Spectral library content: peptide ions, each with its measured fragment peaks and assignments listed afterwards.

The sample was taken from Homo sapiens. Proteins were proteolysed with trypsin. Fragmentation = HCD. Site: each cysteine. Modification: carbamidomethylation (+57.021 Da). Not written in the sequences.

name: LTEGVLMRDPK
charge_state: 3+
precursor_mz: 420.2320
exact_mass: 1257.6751
peaks:
  101.07: 58
  101.11: 53  # K immonium
  102.06: 105  # E immonium
  104.05: 54  # M immonium
  110.07: 346
  115.09: 50
  116.07: 43
  120.08: 303
  125.11: 43
  129.10: 597  # y1-H2O
  130.09: 199  # y1-NH3
  132.10: 51
  136.08: 161
  142.12: 138
  143.12: 47
  147.11: 425  # y1
  149.02: 83
  152.11: 82
  157.13: 40
  166.09: 62
  169.13: 58
  173.13: 90
  185.09: 37
  185.16: 37
  187.07: 38
  187.14: 261  # a2
  197.13: 106  # b2-H2O
  199.18: 114
  201.12: 62
  203.10: 97
  207.11: 86
  209.14: 86
  213.09: 42
  215.14: 188  # b2
  223.11: 114
  226.12: 40
  226.15: 193  # y2-H2O
  227.18: 43
  231.10: 94
  237.13: 53
  244.17: 999  # y2
  260.20: 44
  288.12: 39  # int(TEG)
  387.96: 46
  402.25: 75
  501.27: 73
  516.26: 96  # int(LMRD)
  517.27: 41
  566.31: 56
  573.31: 43
  580.35: 48
  585.80: 39
  603.36: 125
  608.35: 56
  614.35: 92
  646.33: 62  # y5
  672.35: 284
  729.40: 61
  759.41: 110  # y6
  774.41: 39
  783.37: 60
  801.39: 404
  902.44: 328
  915.50: 59
P(correct): 99%

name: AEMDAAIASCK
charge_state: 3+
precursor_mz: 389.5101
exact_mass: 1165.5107
peaks:
  101.07: 56
  102.06: 130  # E immonium
  104.05: 111  # M immonium
  105.07: 75
  110.07: 77
  115.09: 47  # int(AA-CO)
  116.07: 68
  120.08: 150
  129.10: 276  # y1-H2O
  130.09: 149  # y1-NH3
  133.04: 144  # C(cam) immonium
  136.08: 257
  143.08: 68  # int(AA)
  147.11: 236  # y1
  155.08: 71
  157.13: 169  # int(AI-CO)
  165.05: 87
  173.09: 160  # a2
  182.08: 143
  185.13: 97  # int(AI)
  185.16: 108
  187.07: 69  # int(DA)
  201.09: 220  # b2
  213.16: 66
  223.06: 75
  227.10: 89
  233.11: 47  # y4++
  241.08: 48
  243.08: 51
  247.07: 154  # int(MD)
  248.07: 80  # int(SC)
  258.11: 159  # int(DAA)
  289.13: 67  # y2-H2O
  289.65: 43  # y5++
  293.11: 44
  296.66: 43
  297.16: 109
  301.10: 144
  307.14: 387  # y2
  309.20: 68
  318.11: 194  # int(MDA)
  329.14: 67
  332.13: 52  # b3
  358.11: 70
  380.68: 94
  387.15: 99
  394.17: 439  # y3
  399.88: 147
  428.24: 417
  429.14: 113  # b4-H2O
  437.57: 113
  447.15: 92  # b4
  447.21: 124  # y4-H2O
  458.19: 119
  465.21: 999  # y4
  473.17: 85
  475.93: 146
  500.18: 76  # b5-H2O
  518.19: 153  # b5
  578.30: 266  # y5
  589.23: 108  # b6
  590.80: 54
  592.32: 48
  593.32: 130
P(correct): 99%

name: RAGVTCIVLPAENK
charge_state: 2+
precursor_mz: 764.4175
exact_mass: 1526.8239
peaks:
  101.07: 28
  107.84: 62
  110.07: 48
  120.08: 34
  129.10: 355  # y1-H2O
  130.09: 90  # y1-NH3
  136.08: 33
  141.10: 28  # int(PA-CO)
  147.11: 191  # y1
  155.08: 31
  169.10: 89  # int(PA)
  169.13: 39
  171.08: 36
  203.10: 58
  226.12: 107
  231.10: 51
  243.15: 49  # y2-H2O
  244.09: 28  # int(EN)
  244.13: 73  # y2-NH3
  261.16: 412  # y2
  298.14: 132  # int(PAE)
  337.15: 28
  355.16: 33
  372.19: 79  # y3-H2O
  379.70: 70  # b7++
  390.20: 77  # y3
  412.18: 99  # int(PAEN)
  413.16: 69
  429.24: 118  # b8++
  430.19: 39
  461.24: 40  # y4
  485.78: 50  # b9++
  523.25: 60
  534.31: 28  # b10++
  540.28: 65  # y5-H2O
  541.26: 181  # y5-NH3
  558.29: 738  # y5
  635.31: 45
  635.81: 45
  645.31: 56  # b6
  654.35: 53  # y6-NH3
  657.31: 28
  671.37: 162  # y6
  674.36: 43
  730.40: 44  # a7
  755.41: 109  # p-H2O++
  755.90: 216  # p-NH3++
  758.40: 157  # b7
  770.44: 50  # y7
  794.93: 28
  829.47: 98  # a8
  857.46: 410  # b8
  886.43: 26
  930.42: 52
  942.55: 327  # a9
  970.55: 999  # b9
  974.55: 37
  1110.65: 68  # a11
  1138.64: 171  # b11
  1239.69: 74  # a12
  1267.68: 304  # b12
  1381.72: 88  # b13
  1382.71: 101
  1399.73: 36
P(correct): 99%

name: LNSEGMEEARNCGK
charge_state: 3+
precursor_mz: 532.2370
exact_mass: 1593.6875
peaks:
  102.06: 112  # E immonium
  104.05: 58  # M immonium
  110.07: 76
  113.07: 66
  129.10: 529  # y1-H2O
  130.09: 89  # y1-NH3
  136.08: 50
  138.06: 81
  141.10: 63
  147.11: 156  # y1
  161.07: 51  # int(GM-CO)
  171.08: 103
  183.11: 366
  189.07: 60  # int(GM)
  189.09: 150  # int(SE-CO)
  200.14: 120  # a2
  202.08: 81  # int(NS)
  204.08: 52
  204.13: 126  # y2
  211.11: 214  # b2-NH3
  217.08: 135  # int(SE)
  228.13: 283  # b2
  274.10: 169  # int(SEG)
  315.17: 43  # b3
  353.18: 75  # y6++
  398.22: 44
  399.19: 81
  417.70: 55  # y7++
  446.75: 253
  465.57: 70
  473.21: 62  # y8-H2O++
  478.20: 48  # y4
  482.22: 143  # y8++
  510.60: 51
  520.56: 63
  522.75: 58
  523.26: 63
  547.74: 147  # y9++
  567.24: 42  # y10-H2O++
  576.25: 899  # y10++
  631.77: 145  # y11-H2O++
  634.31: 73  # y5
  640.77: 246  # y11++
  675.28: 122  # y12-H2O++
  675.77: 54  # y12-NH3++
  684.29: 999  # y12++
  689.27: 60
  697.85: 276
  705.34: 162  # y6
  723.79: 106
  732.30: 87  # y13-H2O++
  732.80: 302  # y13-NH3++
  741.31: 401  # y13++
  795.43: 88
  831.37: 48
  834.39: 195  # y7
  835.37: 54
  844.45: 49
  945.41: 57  # y8-H2O
  946.40: 48  # y8-NH3
  963.43: 237  # y8
  964.42: 58
  1094.46: 64  # y9
  1151.49: 198  # y10
P(correct): 99%

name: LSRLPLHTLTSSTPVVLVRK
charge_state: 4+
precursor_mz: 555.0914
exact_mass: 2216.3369
peaks:
  110.07: 652  # H immonium
  120.08: 999
  129.10: 757  # y1-H2O
  130.07: 151
  130.09: 302  # y1-NH3
  132.08: 259
  136.08: 319
  147.11: 414  # y1
  159.09: 458
  169.13: 310
  170.06: 567
  183.11: 144  # b2-H2O
  197.13: 166
  200.14: 488
  201.12: 132  # b2
  228.13: 186
  233.16: 373
  235.12: 155
  251.10: 140
  261.16: 139
  279.10: 147
  327.14: 156
  402.28: 235  # y3
  405.78: 296  # y7++
  450.77: 112  # b8-H2O++
  459.78: 223  # b8++
  486.34: 165
  498.25: 189
  515.37: 544  # y4
  529.29: 118
  534.78: 194
  535.03: 189
  538.26: 144
  550.78: 245
  551.03: 300
  557.84: 145  # b10-H2O++
  566.85: 166  # b10++
  578.80: 248
  579.29: 123
  592.35: 147
  601.36: 190  # b11-H2O++
  614.43: 936  # y5
  634.67: 121
  635.87: 297
  636.38: 149
  644.87: 224  # b12-H2O++
  656.35: 181
  672.02: 119
  673.38: 152
  673.88: 223
  677.69: 445
  680.45: 176  # b6
  686.39: 492
  695.40: 543  # b13-H2O++
  696.38: 119
  701.83: 436
  704.40: 175  # b13++
  713.50: 212  # y6
  715.39: 234
  758.37: 138
  779.38: 126
  810.56: 339  # y7
  858.43: 155
  1057.57: 180
P(correct): 99%